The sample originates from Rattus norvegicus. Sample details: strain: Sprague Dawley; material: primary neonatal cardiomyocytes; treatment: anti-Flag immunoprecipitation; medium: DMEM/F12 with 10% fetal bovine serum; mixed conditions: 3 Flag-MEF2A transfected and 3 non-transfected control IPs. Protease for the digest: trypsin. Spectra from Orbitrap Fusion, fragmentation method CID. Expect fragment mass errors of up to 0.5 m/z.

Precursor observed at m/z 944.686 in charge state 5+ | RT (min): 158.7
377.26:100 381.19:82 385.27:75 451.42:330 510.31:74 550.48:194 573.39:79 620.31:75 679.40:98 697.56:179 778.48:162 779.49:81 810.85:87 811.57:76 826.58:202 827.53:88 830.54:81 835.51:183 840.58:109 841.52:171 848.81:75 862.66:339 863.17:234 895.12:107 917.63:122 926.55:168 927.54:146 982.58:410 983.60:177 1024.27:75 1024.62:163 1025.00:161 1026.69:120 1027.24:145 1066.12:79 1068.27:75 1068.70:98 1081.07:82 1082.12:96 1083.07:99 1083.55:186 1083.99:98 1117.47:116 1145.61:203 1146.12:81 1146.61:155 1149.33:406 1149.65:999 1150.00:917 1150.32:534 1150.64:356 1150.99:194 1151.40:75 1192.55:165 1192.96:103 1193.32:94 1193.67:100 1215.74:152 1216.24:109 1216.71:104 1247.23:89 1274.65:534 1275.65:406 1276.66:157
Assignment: [+304.2054]-MNEVGFYEPFMDEPSVIPNK[+304.2054]PYTEEELVEFVK[+304.2054] (90%)
Chemical formula: C196[13C]21H328N45[15N]3O64S2; Monoisotopic mass: 4718.3944 Da; Intensity explained: 40%; Bond coverage: 14 of 31; Source protein: Calsequestrin-2 (Casq2, P51868); Observed mass: 4718.394 Da; Order taken from the database: M1-E3, P9-F10, D12-V16, P18-V28
Peak identities:
m/z 451.42: y1
m/z 550.48: y2
m/z 697.56: y3
m/z 826.58: y4
m/z 1215.74: y15++
m/z 848.81: y16+++
m/z 1024.62: y21+++
m/z 1068.27: y22+++
m/z 1149.65: y24+++
m/z 679.40: b3
m/z 778.48: b4
m/z 835.51: b5
m/z 982.58: b6
m/z 1145.61: b7
m/z 573.39: b7++
m/z 1274.65: b8
m/z 779.49: b4 13C
m/z 827.53: y4 13C
m/z 983.60: b6 13C
m/z 1275.65: b8 13C